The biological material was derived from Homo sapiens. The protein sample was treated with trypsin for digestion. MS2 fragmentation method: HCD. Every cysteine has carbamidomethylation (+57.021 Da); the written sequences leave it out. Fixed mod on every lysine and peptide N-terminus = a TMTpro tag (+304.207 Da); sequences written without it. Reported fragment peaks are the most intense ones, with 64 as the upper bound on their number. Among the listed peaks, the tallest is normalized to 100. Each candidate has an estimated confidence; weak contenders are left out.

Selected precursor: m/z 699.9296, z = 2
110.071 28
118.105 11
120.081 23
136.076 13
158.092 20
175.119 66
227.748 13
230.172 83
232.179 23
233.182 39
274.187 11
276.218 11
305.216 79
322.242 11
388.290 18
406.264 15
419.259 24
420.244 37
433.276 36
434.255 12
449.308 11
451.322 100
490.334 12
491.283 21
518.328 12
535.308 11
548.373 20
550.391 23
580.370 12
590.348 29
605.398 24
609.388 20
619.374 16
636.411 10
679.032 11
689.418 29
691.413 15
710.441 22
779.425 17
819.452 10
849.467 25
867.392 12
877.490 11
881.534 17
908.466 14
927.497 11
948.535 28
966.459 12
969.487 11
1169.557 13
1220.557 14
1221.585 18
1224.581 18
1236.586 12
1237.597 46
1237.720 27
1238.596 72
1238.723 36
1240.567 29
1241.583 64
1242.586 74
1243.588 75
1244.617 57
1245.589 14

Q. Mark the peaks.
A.
451.322 y1 +K
609.388 y3 +SA
710.441 y4 +T
420.244 b1 +D
491.283 b2 +A
590.348 b3 +V
689.418 b4 +V
877.490 b6 +TS
948.535 b7 +A
691.413 parent-NH3 2+
305.216 cleaved tag

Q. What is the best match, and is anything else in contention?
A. DAVVTSAK (confident)

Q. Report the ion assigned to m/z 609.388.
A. m/z 609.388: y3, the last 3 residues (SAK), charge 1+.